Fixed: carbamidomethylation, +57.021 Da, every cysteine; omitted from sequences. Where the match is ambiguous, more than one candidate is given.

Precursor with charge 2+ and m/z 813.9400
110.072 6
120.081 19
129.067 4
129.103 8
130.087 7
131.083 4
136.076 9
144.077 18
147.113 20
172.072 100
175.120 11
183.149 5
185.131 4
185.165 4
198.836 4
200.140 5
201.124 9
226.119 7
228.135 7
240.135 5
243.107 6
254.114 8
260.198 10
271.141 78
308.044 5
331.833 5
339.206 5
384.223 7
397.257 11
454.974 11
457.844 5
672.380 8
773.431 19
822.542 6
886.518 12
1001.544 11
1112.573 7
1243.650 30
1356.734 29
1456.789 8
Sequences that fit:
1. (carb)-QVLNQDLTFQHIK 0.90
Chemical formula: C72H115N21O22
Calculated monoisotopic mass: 1625.8526 Da
Cleavages seen: 10 of 12
Taxon: Homo sapiens
Observed mass: 1625.865 Da
Residues whose order the peaks leave open: N4-Q5, F9-Q10
Ion assignments:
| m/z | ion |
|---|---|
| 110.07 | H immonium |
| 120.08 | F immonium |
| 129.10 | y1-H2O |
| 130.09 | y1-NH3 |
| 144.08 | a1 |
| 147.11 | y1 |
| 172.07 | b1 |
| 200.14 | LN-CO internal |
| 228.14 | LN internal |
| 243.11 | NQ internal |
| 254.11 | b2-NH3 |
| 260.20 | y2 |
| 271.14 | b2 |
| 384.22 | b3 |
| 397.26 | y3 |
| 672.38 | y5 |
| 773.43 | y6 |
| 886.52 | y7 |
| 1001.54 | y8 |
| 1112.57 | y9-NH3 |
| 1243.65 | y10 |
| 1356.73 | y11 |

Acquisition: Sample organism: Homo sapiens. The digesting enzyme was trypsin. Acquired with HCD fragmentation.